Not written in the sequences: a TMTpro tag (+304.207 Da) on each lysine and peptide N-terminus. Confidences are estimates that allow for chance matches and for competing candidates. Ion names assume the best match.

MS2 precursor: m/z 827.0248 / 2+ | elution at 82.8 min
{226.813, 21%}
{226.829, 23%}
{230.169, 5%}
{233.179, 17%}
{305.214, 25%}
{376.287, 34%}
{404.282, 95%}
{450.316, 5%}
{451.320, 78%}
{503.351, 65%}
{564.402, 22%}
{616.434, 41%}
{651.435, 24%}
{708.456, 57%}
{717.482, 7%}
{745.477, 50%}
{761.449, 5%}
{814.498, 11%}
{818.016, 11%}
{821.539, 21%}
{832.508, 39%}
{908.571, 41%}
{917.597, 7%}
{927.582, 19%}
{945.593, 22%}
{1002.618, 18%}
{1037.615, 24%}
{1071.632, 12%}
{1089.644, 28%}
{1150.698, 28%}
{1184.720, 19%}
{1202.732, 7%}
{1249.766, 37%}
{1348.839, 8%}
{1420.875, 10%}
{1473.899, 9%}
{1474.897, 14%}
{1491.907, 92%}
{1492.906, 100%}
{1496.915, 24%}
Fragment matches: {"y1": 451.320, "y2": 564.402, "y3": 651.435, "y4": 708.456, "y5": 821.539, "y6": 908.571, "y7": 1037.615, "y8": 1150.698, "y9": 1249.766, "b1": 404.282, "b2": 503.351, "b3": 616.434, "b4": 745.477, "b5": 832.508, "b6": 945.593, "b7": 1002.618, "b8": 1089.644, "b9": 1202.732, "b5-H2O": 814.498, "b6-H2O": 927.582, "b8-H2O": 1071.632, "b9-H2O": 1184.720, "a1": 376.287, "a4": 717.482, "a6": 917.597, "prec-H2O++": 818.016, "tag ion": 305.214}
ID: VVLESLGSIK (confidence 99%)
Modified residues: only the fixed ones | Monoisotopic mass: 1652.0370 Da | Precursor error: -1.2 ppm | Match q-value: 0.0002 | Stretches of unproven order: none

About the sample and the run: Digestion of the proteins employed trypsin. Mass spectrometer: Orbitrap Fusion Lumos.